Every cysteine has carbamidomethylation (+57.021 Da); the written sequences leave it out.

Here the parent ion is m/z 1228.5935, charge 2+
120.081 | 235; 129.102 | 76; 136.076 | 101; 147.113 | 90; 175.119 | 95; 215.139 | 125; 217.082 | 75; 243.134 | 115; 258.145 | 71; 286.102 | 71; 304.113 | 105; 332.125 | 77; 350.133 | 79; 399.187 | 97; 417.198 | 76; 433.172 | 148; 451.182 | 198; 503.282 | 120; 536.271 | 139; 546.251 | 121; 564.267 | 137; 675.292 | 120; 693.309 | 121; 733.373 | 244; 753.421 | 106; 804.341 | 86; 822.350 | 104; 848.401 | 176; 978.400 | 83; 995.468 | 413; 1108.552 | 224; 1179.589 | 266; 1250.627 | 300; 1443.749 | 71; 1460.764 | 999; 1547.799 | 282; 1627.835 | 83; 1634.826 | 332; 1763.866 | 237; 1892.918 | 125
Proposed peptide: FSDTLEESSPIAAIFDTENLEK - very strong, 99%
Elemental formula: C108H166N24O41; Theoretical neutral mass: 2455.1642 Da; Bonds covered: 15 of 21; Protein: Desmoplakin (DSP, P15924); Position in protein: 2609-2630; Taxon: Homo sapiens
What each peak is: 120.081: Imm-F; 129.102: y1-H2O; 147.113: y1; 215.139: internal TL; 217.082: internal DT; 243.134: internal LE; 258.145: y2-H2O; 286.102: internal SDT-H2O; 304.113: internal SDT; 332.125: b3-H2O; 350.133: b3; 417.198: internal SDTL; 433.172: b4-H2O; 451.182: b4; 503.282: y4; 536.271: a5; 546.251: b5-H2O; 564.267: b5; 675.292: b6-H2O; 693.309: b6; 733.373: y6; 804.341: b7-H2O; 822.350: b7; 848.401: y7; 978.400: b9-H2O; 995.468: y8; 1108.552: y9; 1179.589: y10; 1250.627: y11; 1443.749: y13-NH3; 1460.764: y13; 1547.799: y14; 1634.826: y15; 1763.866: y16; 1892.918: y17

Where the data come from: Species of origin: Homo sapiens. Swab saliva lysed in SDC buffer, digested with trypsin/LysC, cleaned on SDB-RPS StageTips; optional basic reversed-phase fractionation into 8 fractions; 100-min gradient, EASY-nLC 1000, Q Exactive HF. Sample conditions: material: saliva; clinical group: healthy; fraction: 5. The fragments were produced by HCD.